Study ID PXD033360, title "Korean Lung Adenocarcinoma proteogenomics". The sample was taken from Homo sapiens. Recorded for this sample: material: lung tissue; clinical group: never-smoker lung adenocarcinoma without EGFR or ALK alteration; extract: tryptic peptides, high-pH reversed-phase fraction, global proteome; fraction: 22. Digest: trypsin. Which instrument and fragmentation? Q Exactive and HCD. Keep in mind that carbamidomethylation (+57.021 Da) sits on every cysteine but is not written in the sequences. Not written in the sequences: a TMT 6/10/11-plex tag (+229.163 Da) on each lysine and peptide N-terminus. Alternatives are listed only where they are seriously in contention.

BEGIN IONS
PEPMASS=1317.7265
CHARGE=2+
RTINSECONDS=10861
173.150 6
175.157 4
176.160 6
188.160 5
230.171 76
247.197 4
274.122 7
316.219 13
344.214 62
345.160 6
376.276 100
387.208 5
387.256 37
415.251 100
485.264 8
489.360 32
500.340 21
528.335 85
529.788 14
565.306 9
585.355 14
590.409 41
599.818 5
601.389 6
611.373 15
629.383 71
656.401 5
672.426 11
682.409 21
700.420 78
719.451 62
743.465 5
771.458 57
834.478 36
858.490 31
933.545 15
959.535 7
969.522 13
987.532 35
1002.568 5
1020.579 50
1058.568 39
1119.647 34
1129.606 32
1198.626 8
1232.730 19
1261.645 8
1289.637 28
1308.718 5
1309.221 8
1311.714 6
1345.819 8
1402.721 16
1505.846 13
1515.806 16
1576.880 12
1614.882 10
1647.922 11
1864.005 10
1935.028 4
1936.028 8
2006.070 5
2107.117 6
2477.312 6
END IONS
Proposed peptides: {"NALTAASEAACLIVSVDETIK": "99%"}
Modified residues: only the fixed ones; Precursor error: +1.2 ppm; Cleavages seen: 20 of 20; Species: Homo sapiens; Observed mass: 2633.438 Da; Specificity: one end was not made by the enzyme; Order taken from the database: none
Ions assigned: [(376.276, "y1"), (489.360, "y2"), (590.409, "y3"), (719.451, "y4"), (834.478, "y5"), (933.545, "y6"), (1020.579, "y7"), (1119.647, "y8"), (1232.730, "y9"), (1345.819, "y10"), (1505.846, "y11"), (1576.880, "y12"), (1647.922, "y13"), (1864.005, "y15"), (1935.028, "y16"), (2006.070, "y17"), (2107.117, "y18"), (344.214, "b1"), (415.251, "b2"), (528.335, "b3"), (629.383, "b4"), (700.420, "b5"), (771.458, "b6"), (858.490, "b7"), (987.532, "b8"), (1058.568, "b9"), (1129.606, "b10"), (1289.637, "b11"), (1402.721, "b12"), (1515.806, "b13"), (1614.882, "b14"), (1002.568, "y7-H2O"), (611.373, "b4-H2O"), (682.409, "b5-H2O"), (969.522, "b8-H2O"), (316.219, "a1"), (387.256, "a2"), (500.340, "a3"), (601.389, "a4"), (672.426, "a5"), (743.465, "a6"), (959.535, "a8"), (1261.645, "a11"), (1308.718, "precursor-H2O^2"), (1309.221, "precursor-NH3^2"), (274.122, "CL internal"), (345.160, "ACL internal"), (387.208, "CLI internal"), (230.171, "intact tag"), (1936.028, "y16 isotope")]